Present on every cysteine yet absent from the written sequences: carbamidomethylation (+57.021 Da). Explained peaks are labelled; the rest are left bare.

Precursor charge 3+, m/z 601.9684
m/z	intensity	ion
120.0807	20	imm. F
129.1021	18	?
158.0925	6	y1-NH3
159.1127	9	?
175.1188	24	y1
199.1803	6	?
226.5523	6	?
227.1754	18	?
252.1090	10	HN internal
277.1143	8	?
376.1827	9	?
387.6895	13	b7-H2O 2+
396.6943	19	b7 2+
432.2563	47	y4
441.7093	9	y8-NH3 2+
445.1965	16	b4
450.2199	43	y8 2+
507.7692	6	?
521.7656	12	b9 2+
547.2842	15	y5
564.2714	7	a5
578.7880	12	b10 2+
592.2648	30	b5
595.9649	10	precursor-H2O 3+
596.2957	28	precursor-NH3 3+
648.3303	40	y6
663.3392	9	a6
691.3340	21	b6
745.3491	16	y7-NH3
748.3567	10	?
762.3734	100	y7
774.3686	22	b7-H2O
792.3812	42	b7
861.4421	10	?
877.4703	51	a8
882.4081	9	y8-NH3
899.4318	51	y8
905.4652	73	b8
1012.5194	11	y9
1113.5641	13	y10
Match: RAGCFVTLHNTDGSLR
Reliability: 99%
Also possible: -
PTMs: only the fixed ones | Molecular formula: C75H122N26O24S | Monoisotopic mass: 1802.8846 Da | Explained intensity: 89% | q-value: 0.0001 | Protein match: AMMECR1 domain-containing protein (Ferpe_1949, H9UEQ5) | Position in protein: 39-54

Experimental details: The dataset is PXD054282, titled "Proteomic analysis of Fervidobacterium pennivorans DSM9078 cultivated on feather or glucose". The biological source of the sample is Fervidobacterium pennivorans DSM 9078. Sample details: strain: DSM 9078; genome: CP003260. Proteins were proteolysed with trypsin. The instrument in this experiment was Orbitrap Exploris 480.